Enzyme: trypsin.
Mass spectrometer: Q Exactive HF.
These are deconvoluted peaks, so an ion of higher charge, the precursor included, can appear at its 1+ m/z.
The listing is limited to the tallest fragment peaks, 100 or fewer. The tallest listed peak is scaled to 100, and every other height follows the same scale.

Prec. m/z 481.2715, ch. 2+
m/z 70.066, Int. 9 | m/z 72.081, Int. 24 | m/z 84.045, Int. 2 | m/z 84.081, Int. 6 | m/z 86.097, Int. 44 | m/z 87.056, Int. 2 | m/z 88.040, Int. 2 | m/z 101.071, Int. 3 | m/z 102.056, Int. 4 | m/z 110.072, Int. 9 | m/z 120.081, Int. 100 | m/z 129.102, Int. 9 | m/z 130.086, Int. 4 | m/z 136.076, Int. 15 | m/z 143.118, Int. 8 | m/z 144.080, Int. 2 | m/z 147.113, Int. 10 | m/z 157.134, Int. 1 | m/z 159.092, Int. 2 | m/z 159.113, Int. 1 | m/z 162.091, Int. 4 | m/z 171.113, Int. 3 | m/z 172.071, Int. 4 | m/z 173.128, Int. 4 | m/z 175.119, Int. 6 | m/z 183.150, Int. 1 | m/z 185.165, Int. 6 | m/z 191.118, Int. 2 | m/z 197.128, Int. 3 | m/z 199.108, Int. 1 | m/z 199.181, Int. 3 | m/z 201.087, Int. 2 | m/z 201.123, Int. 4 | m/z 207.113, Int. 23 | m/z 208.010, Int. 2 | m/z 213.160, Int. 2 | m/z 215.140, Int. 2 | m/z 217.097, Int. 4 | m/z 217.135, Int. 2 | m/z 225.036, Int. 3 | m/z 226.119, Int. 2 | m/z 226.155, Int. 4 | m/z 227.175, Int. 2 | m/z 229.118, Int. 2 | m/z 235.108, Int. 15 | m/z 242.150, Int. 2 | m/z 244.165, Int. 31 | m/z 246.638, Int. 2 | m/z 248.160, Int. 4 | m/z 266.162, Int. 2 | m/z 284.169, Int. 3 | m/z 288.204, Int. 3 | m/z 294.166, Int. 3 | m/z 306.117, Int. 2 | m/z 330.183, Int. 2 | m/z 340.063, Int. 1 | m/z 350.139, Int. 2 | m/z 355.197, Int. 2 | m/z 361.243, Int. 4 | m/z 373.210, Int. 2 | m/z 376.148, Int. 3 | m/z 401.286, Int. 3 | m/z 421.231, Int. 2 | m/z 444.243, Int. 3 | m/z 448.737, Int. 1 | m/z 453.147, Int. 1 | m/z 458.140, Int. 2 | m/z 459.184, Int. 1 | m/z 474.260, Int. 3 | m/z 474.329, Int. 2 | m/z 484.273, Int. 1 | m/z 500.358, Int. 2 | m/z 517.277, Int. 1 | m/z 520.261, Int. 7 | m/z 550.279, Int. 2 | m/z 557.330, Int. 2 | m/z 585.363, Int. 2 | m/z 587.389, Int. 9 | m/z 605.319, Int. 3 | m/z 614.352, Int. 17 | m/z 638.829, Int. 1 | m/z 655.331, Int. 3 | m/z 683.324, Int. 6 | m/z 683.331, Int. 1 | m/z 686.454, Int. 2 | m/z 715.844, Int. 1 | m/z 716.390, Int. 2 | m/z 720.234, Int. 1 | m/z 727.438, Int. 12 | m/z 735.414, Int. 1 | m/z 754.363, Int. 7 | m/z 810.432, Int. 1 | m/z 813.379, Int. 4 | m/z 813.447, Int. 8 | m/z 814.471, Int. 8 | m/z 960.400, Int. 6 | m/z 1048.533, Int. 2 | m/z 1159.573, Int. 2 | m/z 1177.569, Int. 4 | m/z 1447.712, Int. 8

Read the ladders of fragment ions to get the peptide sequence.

Precursor m/z 481.2715, charge 2+, neutral mass 960.528 Da.

y-ion series, C-terminus onward, starting at 19.018 (water plus a proton):
y1 147.113: +128.095 = K
y2 244.165: +97.052 = P
y3 373.210: +129.045 = E
y4 444.243: +71.033 = A
y5 557.330: +113.087 = L/I
y6 614.352: +57.022 = G
y7 727.438: +113.086 = L/I
y8 814.471: +87.033 = S
Spacing between the final y ion and MH+: 147.06 = F

For the matched peptide, FSLGLAEPK, the calculated mass is 960.528 Da. Note that the steps do not separate L from I.

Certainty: 0.99
Peak assignments:
immonium P 70.066
immonium E-H2O 84.045
immonium K-NH3 84.081
immonium L/I 86.097
immonium E 102.056
immonium F 120.081
y1-H2O 129.102
y1-NH3 130.086
int(LG-CO) 143.118
y1 147.113
int(LG) 171.113
int(SL-CO) 173.128
int(AE) 201.087
int(SL) 201.123
a2 207.113
b2-H2O 217.097
y2-H2O 226.155
b2 235.108
int(GLA) 242.150
y2 244.165
b3-H2O 330.183
y3-H2O 355.197
y3 373.210
y4 444.243
y5 557.330
y6 614.352
y7 727.438
y8 814.471